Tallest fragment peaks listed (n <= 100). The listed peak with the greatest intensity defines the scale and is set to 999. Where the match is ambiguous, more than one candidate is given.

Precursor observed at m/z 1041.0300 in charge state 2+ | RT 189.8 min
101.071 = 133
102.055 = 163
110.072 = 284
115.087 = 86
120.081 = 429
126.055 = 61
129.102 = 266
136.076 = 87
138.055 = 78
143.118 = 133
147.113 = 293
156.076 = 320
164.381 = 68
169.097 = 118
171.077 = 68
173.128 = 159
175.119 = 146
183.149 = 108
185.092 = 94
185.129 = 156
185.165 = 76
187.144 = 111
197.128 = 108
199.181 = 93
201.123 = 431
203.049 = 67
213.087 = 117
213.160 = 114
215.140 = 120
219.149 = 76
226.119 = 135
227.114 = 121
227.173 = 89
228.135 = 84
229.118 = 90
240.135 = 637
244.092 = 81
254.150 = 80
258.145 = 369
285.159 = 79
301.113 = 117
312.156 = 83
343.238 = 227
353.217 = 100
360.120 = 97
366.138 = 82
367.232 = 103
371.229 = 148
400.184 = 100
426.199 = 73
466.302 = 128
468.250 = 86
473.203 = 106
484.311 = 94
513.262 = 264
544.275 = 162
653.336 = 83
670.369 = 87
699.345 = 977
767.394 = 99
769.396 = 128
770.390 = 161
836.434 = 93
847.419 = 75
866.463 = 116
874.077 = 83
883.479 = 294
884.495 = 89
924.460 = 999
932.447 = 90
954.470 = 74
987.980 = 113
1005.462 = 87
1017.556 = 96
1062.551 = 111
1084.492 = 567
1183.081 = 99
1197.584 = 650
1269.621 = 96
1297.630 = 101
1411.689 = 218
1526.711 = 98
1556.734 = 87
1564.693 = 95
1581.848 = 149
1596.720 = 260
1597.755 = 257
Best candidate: GTVLLADNVIC(cam)PGAPDFLAH as its M+1 isotope [about even] / GTVLLADN(deam)VIC(cam)PGAPDFLAH [less likely]
Source protein: Catechol O-methyltransferase (COMT, P21964) | Protein positions: 213-232 | Species: Homo sapiens
Assignments (first sequence): y9 = 924.460, y6 = 699.345, y11 = 1197.584, b3-H2O = 240.135, y10 = 1084.492, internal TV = 201.123, immonium F = 120.081, b3 = 258.145, y1 = 156.076, b9 = 883.479, immonium H = 110.072, y15 = 1596.720, internal PDFLA = 544.275, y7 = 770.390, internal TV-CO = 173.128, internal LA = 185.129, b4 = 371.229, internal PGA = 226.119, b5-H2O = 466.302, y2 = 227.114, internal AP = 169.097, internal ADN = 301.113, internal PD = 213.087, b9-NH3 = 866.463, internal VL = 213.160, internal ADNV = 400.184, b4-H2O = 353.217, b8-NH3 = 767.394, internal PD-CO = 185.092, b5 = 484.311, internal LL-CO = 199.181, internal LL = 227.173, b7 = 670.369, internal VL-CO = 185.165

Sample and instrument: Sample source (organism): Homo sapiens. Precursor fragmentation: HCD.